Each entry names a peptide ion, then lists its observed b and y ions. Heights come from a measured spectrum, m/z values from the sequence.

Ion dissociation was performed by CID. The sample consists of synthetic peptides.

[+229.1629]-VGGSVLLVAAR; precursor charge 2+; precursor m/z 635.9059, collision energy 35
246.156,20 = y2
317.193,40 = y3
329.239,240 = b1
386.260,90 = b2
416.262,50 = y4
443.282,50 = b3
529.346,70 = y5
530.314,170 = b4
629.382,110 = b5
642.430,70 = y6
741.498,90 = y7
742.466,650 = b6
828.530,80 = y8
855.550,550 = b7
885.552,130 = y9
942.573,1000 = y10
954.619,290 = b8
1025.656,210 = b9
1096.693,150 = b10

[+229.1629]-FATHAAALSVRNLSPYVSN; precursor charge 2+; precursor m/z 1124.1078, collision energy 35
377.239,59 = b1
448.276,82 = b2
549.323,94 = b3
550.309,24 = b9++
579.277,59 = y5
599.843,12 = b10++
666.309,35 = y6
677.893,47 = b11++
686.382,188 = b4
734.915,59 = b12++
745.902,24 = y14++
757.419,282 = b5
781.420,118 = y15++
791.457,188 = b13++
828.457,188 = b6
834.973,506 = b14++
849.950,35 = y16++
883.499,71 = b15++
893.436,12 = y8
899.494,247 = b7
900.474,94 = y17++
935.992,47 = y18++
965.031,659 = b16++
1012.578,318 = b8
1014.565,1000 = b17++
1049.537,494 = y9
1058.081,553 = b18++
1099.610,118 = b9
1148.606,71 = y10
1198.678,35 = b10
1235.638,141 = y11
1348.722,118 = y12
1354.779,47 = b11
1419.759,141 = y13
1468.822,24 = b12
1490.796,165 = y14
1561.833,118 = y15
1581.906,118 = b13
1668.938,200 = b14
1698.892,82 = y16
1799.940,35 = y17
1870.977,47 = y18

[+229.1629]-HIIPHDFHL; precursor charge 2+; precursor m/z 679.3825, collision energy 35
269.161,130 = y2
367.229,100 = b1
414.258,10 = b5++
416.229,210 = y3
471.772,160 = b6++
480.313,260 = b2
531.256,150 = y4
545.306,160 = b7++
593.397,1000 = b3
613.835,770 = b8++
668.315,30 = y5
690.450,10 = b4
765.368,660 = y6
827.509,120 = b5
878.452,110 = y7
942.536,540 = b6
991.536,60 = y8
1089.604,310 = b7